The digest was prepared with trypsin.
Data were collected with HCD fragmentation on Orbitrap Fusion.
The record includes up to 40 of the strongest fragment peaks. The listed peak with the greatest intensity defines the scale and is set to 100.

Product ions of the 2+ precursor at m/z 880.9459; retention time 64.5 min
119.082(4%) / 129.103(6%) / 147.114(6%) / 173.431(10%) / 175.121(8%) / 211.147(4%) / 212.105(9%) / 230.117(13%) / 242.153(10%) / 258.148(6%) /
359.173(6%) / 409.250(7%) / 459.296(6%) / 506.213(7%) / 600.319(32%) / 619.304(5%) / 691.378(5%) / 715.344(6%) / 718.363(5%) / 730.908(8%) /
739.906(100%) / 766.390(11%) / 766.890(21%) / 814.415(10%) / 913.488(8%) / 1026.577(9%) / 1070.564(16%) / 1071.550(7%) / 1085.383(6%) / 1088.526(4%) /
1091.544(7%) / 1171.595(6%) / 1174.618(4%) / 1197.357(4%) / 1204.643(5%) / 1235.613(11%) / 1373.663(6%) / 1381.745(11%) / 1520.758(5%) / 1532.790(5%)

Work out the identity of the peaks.
600.32 = y5, 766.89 = y13++ 13C, 230.12 = b2, 766.39 = y13++, 814.42 = y7, 212.11 = b2-H2O, 1026.58 = y9, 913.49 = y8, 175.12 = y1, 506.21 = internal PNFM(ox), 359.17 = internal PNF, 715.34 = y6, 718.36 = internal PNFM(ox)IV

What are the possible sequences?
TQPNFM(ox)IVVDPNVDR
Est. probability: 0.99

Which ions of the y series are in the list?
y1, y5, y6, y7, y8, y9 and y13.

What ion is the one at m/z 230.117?
The peak at m/z 230.117 comes from b2, that is, the first 2 residues (TQ), charge 1+.

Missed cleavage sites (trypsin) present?
The peptide contains none.